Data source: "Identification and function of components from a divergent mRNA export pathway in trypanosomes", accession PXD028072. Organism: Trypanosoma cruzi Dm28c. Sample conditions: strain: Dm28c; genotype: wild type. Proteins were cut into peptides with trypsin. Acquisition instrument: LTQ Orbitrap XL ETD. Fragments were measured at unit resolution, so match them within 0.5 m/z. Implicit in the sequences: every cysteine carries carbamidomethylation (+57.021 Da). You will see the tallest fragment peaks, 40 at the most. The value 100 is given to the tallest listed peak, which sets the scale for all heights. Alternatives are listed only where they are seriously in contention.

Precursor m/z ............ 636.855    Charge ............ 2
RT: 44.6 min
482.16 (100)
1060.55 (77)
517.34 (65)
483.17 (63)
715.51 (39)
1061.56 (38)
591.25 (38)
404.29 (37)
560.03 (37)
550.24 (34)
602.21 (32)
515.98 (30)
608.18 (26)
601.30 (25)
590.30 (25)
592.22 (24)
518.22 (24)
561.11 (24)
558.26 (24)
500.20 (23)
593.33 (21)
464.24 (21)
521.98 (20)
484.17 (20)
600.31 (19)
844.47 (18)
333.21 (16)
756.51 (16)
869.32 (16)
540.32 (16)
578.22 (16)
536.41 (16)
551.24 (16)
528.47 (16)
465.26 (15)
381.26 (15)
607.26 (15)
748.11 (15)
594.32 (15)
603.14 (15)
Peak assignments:
333.21  y3+ +EGK
404.29  y4+ +A
517.34  y5+ +L
715.51  y7+ +VV
844.47  y8+ +E
1060.55  y10+ +DT
558.26  b5+
756.51  b7+ +VV
521.98  y10-H2O++
540.32  b5-H2O+
518.22  y5+ iso1
1061.56  y10+ iso1
Best hit: LVDTEVVLAEGK - 0.99
Calculated mass: 1271.6973 Da | Bond coverage: 6 of 11 | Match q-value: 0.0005 | Species: Trypanosoma cruzi